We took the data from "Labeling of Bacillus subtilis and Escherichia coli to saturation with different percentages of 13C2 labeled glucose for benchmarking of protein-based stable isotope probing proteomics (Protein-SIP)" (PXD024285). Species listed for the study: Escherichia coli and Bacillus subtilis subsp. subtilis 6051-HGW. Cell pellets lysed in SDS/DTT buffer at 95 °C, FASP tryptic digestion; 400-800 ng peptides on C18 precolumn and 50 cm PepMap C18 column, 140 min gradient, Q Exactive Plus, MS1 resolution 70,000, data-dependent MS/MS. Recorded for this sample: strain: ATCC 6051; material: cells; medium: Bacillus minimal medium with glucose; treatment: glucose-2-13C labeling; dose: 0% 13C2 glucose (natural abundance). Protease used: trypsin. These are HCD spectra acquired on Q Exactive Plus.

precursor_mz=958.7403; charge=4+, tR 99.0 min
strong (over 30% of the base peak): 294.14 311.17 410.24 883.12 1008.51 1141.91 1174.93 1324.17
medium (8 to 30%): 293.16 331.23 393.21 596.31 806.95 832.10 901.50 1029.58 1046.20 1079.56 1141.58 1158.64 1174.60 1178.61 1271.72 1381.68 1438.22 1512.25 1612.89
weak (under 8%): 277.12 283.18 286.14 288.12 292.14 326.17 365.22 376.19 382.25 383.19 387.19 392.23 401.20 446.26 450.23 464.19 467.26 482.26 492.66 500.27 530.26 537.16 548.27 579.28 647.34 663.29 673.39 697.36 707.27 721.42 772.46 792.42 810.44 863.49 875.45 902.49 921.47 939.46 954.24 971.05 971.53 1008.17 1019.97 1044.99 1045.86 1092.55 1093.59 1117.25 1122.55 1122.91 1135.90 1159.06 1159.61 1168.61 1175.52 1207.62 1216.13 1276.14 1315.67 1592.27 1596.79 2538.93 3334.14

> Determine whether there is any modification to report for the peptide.
No modifications to list.

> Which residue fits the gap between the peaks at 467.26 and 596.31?
The residue matching the gap of 129.05 is glutamate (E), residue mass 129.04.

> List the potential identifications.
1) NPVVGETIFIDPGHGDQDSGAIGNGLLEKEVNLDIAK (99%)

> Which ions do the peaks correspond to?
283.18  a3
286.14  VGE internal
288.12  GET internal
292.14  PGH internal
293.16  b3-18
294.14  b3-17
311.17  b3
326.17  IDP internal
331.23  y3
376.19  FID internal
382.25  a4
383.19  IDPG internal
387.19  EKE internal
392.23  b4-18
393.21  b4-17
401.20  GETI internal
410.24  b4
446.26  y4
450.23  b5-17
464.19  PGHGD internal
467.26  b5
482.26  PVVGE internal
500.27  LEKE internal
579.28  b6-17
596.31  b6
673.39  y6
697.36  b7
721.42  y13^2
772.46  y7
792.42  b8-18
806.95  y15^2
810.44  b8
863.49  y16^2
883.12  y26^3
901.50  y8
921.47  y27^3
954.24  parent-18^4
971.05  y19^2
1008.17  y29^3
1029.58  y9
1044.99  b21-18^2
1045.86  y30^3
1046.20  y30^3 M+1
1079.56  y31^3
1122.55  y32^3
1141.58  y33^3
1141.91  y33^3 M+1
1158.64  y10
1174.60  y34^3
1174.93  y34^3 M+1
1178.61  y23^2
1207.62  y35^3
1271.72  y11
1315.67  y26-17^2
1324.17  y26^2
1381.68  y27^2
1438.22  y28^2
1612.89  y15

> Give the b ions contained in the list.
b3, b4, b5, b6, b7 and b8.

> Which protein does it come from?
N-acetylmuramoyl-L-alanine amidase LytC (lytC, Q02114, Bacillus subtilis), residues 315 to 351.

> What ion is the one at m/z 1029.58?
m/z: 1029.58 | Ion: y9 | Description: the last 9 residues (KEVNLDIAK), charge 1+